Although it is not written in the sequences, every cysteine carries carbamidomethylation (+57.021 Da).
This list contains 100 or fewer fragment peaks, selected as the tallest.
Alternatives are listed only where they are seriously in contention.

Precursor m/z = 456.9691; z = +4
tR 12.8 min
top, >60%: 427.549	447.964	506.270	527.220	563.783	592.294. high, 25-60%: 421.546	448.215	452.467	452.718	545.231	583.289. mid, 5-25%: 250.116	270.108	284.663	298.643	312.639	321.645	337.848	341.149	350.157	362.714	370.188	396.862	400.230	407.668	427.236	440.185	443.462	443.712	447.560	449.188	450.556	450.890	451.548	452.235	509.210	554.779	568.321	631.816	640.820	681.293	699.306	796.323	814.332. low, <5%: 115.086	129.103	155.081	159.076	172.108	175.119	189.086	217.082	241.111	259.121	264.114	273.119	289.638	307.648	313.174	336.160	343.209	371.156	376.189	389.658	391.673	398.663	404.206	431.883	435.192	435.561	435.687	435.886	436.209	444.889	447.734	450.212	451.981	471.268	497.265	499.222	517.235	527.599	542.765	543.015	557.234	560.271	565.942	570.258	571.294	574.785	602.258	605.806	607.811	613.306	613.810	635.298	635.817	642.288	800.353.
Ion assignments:
175.119,y(1)
343.209,y(3)
172.108,y(3)++
400.230,y(4)
471.268,y(5)
568.321,y(6)
284.663,y(6)++
362.714,y(7)++
427.236,y(8)++
506.270,y(10)++
337.848,y(10)+++
563.783,y(11)++
376.189,y(11)+++
592.294,y(12)++
640.820,y(13)++
427.549,y(13)+++
527.599,y(16)+++
565.942,y(17)+++
545.231,b(5)
273.119,b(5)++
642.288,b(6)
321.645,b(6)++
699.306,b(7)
350.157,b(7)++
814.332,b(8)
407.668,b(8)++
497.265,y(10)-H2O++
554.779,y(11)-H2O++
583.289,y(12)-H2O++
631.816,y(13)-H2O++
440.185,b(4)-H2O
527.220,b(5)-H2O
264.114,b(5)-H2O++
312.639,b(6)-H2O++
681.293,b(7)-H2O
341.149,b(7)-H2O++
796.323,b(8)-H2O
398.663,b(8)-H2O++
449.188,b(9)-H2O++
217.082,a(2)
517.235,a(5)
452.467,prec-H2O++++
452.718,prec-NH3++++
155.081,int PG
159.076,int TG
270.108,int PGD
371.156,int PGDT
Leading candidate: EDRGSPGDTGERPAGPAR
Certainty: 0.99
Formula: C72H117N27O29 | Theoretical neutral mass: 1823.8511 Da | Mass error: -2.1 ppm | Matched intensity: 70% | Backbone bonds with an ion: 13 of 17 | Neutral mass: 1823.847 Da | Stretches of unproven order: R3-S5, T9-G10, P16-A17

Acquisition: The sample: run type: standard. Acquired with HCD fragmentation. These are synthetic peptides, not a digest.